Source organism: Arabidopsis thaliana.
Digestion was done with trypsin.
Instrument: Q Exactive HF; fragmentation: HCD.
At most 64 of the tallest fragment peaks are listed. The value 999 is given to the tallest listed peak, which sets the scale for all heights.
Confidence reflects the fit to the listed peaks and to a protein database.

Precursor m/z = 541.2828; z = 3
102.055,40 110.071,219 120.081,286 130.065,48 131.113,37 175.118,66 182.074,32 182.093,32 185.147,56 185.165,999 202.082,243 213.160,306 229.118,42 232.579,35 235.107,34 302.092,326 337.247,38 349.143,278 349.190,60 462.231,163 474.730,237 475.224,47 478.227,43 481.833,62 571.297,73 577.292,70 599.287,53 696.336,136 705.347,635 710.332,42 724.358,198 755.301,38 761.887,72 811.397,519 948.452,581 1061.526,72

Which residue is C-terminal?
It is arginine (R).

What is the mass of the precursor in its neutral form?
A neutral mass of 1620.827 Da follows from (m/z − 1.00728) × 3.

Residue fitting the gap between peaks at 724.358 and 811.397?
Here the gap is 87.039, a match for serine (S) with its residue mass of 87.032.

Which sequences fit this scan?
VLSNFLHSFVESSR
Probability correct: 99%

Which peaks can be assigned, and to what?
102.06	imm(E)
110.07	imm(H)
120.08	imm(F)
175.12	y1
185.17	a2
202.08	int. SN
213.16	b2
229.12	int. VE
235.11	int. SF
462.23	int. LSNF
474.73	y8 2+
478.23	y4
577.29	y5
696.34	y12-H2O 2+
705.35	y12 2+
724.36	y6
761.89	y13 2+
811.40	y7
948.45	y8
1061.53	y9

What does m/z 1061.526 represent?
The identity of the m/z 1061.526 peak is y9: the last 9 residues (LHSFVESSR), charge 1+.

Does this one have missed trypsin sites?
No missed sites.

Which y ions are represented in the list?
y1, y4, y5, y6, y7, y8, y9, y12 and y13.

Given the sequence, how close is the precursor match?
The theoretical m/z is 541.2826, which gives an error of +0.3 ppm.